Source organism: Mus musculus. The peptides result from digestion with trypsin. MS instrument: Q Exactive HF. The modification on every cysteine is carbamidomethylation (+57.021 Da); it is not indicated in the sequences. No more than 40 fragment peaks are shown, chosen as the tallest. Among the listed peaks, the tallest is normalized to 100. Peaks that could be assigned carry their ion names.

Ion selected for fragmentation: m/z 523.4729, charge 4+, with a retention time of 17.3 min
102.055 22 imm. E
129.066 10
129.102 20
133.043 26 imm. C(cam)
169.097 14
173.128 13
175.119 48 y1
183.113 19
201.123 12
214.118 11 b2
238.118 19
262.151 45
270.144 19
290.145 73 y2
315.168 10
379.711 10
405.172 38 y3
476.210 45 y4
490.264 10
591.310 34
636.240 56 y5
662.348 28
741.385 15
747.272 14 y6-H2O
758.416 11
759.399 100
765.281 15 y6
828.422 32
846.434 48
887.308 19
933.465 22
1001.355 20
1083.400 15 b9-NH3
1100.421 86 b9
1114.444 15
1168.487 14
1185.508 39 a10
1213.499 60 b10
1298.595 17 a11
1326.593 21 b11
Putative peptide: VNKECCHGDLLECADDR (0.99)
Modifications: only the fixed ones; Monoisotopic mass: 2089.8616 Da; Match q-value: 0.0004; Source protein: Albumin (Alb, P07724); Position in protein: 265-281; Species: Mus musculus; Precursor neutral mass: 2089.862 Da; Residues whose order the peaks leave open: V1-N2, K3-D9